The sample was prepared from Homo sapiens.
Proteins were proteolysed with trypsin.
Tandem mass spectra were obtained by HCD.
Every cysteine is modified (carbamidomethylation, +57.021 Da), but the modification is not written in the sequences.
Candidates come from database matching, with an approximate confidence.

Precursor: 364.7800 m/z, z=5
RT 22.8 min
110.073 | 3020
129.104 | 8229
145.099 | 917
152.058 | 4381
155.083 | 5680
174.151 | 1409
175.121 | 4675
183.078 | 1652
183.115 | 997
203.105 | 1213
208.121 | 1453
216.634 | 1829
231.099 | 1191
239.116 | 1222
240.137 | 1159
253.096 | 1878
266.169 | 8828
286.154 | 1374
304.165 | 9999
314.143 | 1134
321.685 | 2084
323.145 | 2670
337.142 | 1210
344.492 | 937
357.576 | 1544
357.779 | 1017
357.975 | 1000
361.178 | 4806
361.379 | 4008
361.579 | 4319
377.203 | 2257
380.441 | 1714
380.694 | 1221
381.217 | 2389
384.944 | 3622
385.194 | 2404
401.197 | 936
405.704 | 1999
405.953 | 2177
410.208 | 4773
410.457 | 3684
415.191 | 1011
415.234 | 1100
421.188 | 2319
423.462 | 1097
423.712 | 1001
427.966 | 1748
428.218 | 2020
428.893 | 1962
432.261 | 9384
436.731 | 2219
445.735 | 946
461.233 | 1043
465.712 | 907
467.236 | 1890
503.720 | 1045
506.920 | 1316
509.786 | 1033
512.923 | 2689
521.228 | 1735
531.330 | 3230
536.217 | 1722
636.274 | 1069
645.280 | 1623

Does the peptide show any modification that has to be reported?
Reportable modification: yes; cyclisation to pyroglutamate on the N-terminus.

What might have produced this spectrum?
[Gln->pyro-Glu]-QATHDHEKETEVKER (0.99)

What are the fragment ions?
110.07: immonium H, 155.08: a2, 175.12: y1, 183.08: b2, 203.11: int ET-CO, 208.12: y3-NH3²⁺, 216.63: y3²⁺, 231.10: int ET, 239.12: int TH, 253.10: int HD, 266.17: y4²⁺, 286.15: y2-H2O, 304.17: y2, 321.69: y5-H2O²⁺, 337.14: b6²⁺, 361.18: p-H2O⁵⁺, 361.38: p-NH3⁵⁺, 361.58: p-NH3⁵⁺+i, 381.22: y6²⁺, 415.23: y3-NH3, 421.19: b4, 428.89: y10³⁺, 432.26: y3, 436.73: y7-H2O²⁺, 445.74: y7²⁺, 465.71: b8²⁺, 467.24: y11³⁺, 509.79: y8²⁺, 512.92: y12³⁺, 521.23: b9-H2O²⁺, 531.33: y4, 536.22: b5, 636.27: b11-H2O²⁺, 645.28: b11²⁺

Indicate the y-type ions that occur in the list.
y1, y2, y3, y4, y6, y7, y8, y10, y11 and y12.

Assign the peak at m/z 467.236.
m/z 467.236 = y11³⁺; the last 11 residues (DHEKETEVKER), charge 3+.

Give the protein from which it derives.
High mobility group protein 20A (HMG20A, Q9NP66), residues 199 to 213.